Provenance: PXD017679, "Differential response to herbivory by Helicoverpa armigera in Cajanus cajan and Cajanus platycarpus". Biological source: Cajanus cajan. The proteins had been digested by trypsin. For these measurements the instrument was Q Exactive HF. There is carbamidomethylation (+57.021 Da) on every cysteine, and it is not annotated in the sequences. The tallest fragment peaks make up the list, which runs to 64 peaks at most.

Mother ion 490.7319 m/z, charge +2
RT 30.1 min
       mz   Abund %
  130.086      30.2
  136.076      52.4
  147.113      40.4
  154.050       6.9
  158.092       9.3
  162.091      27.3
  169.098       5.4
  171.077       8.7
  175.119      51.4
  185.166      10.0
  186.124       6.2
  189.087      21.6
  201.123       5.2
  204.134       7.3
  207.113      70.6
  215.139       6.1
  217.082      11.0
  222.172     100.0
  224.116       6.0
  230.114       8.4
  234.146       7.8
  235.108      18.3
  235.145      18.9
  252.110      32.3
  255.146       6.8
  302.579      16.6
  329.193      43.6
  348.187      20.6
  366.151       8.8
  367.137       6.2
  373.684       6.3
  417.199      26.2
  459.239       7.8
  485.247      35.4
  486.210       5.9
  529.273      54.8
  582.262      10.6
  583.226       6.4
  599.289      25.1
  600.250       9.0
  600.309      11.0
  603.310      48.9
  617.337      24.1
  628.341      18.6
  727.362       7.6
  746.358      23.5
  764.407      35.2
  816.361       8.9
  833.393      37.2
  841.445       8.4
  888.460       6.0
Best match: FSFNHNSK 99%
Molecular formula: C44H61N13O13 | Precursor error: -2.0 ppm | Source protein: Outer envelope pore protein 37, chloroplastic (KK1_025973, A0A151SBA5) | Protein positions: 76-83 | Neutral mass: 979.449 Da | Residues whose order the peaks leave open: none
Identified fragments: 130.086 y1-NH3, 147.113 y1, 207.113 a2, 234.146 y2, 235.108 b2, 348.187 y3, 366.151 int. NHN, 373.684 y6 2+, 417.199 y7 2+, 485.247 y4, 486.210 int. SFNH, 582.262 y5-NH3, 599.289 y5, 746.358 y6, 816.361 y7-NH3, 833.393 y7